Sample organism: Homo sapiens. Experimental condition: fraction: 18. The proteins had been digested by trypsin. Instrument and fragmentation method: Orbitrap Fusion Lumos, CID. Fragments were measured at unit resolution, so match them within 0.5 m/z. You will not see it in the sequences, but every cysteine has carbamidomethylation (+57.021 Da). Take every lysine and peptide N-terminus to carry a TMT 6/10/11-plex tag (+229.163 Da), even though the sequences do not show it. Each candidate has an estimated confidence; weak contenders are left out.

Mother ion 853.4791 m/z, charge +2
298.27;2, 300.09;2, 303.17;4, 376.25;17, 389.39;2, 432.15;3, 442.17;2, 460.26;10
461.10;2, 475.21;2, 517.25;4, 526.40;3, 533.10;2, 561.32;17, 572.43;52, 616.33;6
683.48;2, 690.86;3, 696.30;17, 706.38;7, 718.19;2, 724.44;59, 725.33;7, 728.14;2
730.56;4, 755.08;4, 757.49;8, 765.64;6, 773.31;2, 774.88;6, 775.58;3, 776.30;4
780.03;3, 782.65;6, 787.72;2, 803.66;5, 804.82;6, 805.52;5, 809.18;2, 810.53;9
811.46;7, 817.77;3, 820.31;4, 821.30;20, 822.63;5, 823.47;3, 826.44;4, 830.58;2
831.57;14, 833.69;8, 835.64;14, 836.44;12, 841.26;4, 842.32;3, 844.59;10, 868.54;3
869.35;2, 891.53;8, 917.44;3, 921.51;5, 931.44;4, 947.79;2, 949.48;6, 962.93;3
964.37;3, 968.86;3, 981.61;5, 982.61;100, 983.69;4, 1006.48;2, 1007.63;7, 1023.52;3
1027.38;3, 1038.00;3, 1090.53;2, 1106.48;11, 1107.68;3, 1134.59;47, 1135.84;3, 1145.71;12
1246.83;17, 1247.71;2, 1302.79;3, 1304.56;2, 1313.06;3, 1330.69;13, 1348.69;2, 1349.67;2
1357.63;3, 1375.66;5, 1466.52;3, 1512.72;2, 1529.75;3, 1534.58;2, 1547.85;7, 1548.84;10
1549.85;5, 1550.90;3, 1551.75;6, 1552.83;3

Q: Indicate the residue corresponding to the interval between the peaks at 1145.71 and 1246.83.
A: The spacing comes out at 101.12. That corresponds to threonine (T), residue mass 101.05.

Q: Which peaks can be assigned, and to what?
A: 303.17: a1 | 376.25: y1 | 442.17: b2-H2O | 460.26: b2 | 461.10: b2 isotope | 561.32: b3 | 572.43: y3 | 683.48: y4-NH3 | 696.30: a4 | 706.38: b4-H2O | 724.44: b4 | 725.33: b4 isotope | 757.49: y5 | 821.30: b5 | 844.59: precursor-H2O 2+ | 868.54: y6-NH3 | 869.35: y6-NH3 isotope | 921.51: a6 | 931.44: b6-H2O | 949.48: b6 | 982.61: y7 | 983.69: y7 isotope | 1006.48: b7 | 1134.59: b8 | 1145.71: y8 | 1246.83: y9 | 1247.71: y9 isotope | 1330.69: b10

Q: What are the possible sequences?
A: TETYPQGQPVK, probability 0.99

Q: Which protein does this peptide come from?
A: S1 RNA-binding domain-containing protein 1 (SRBD1, Q8N5C6), residues 186 to 196.

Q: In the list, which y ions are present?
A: y1, y3, y5, y7, y8 and y9.

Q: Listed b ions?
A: b2, b3, b4, b5, b6, b7, b8 and b10.

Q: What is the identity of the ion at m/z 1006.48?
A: You are looking at b7 at m/z 1006.48, which corresponds to the first 7 residues (TETYPQG), charge 1+.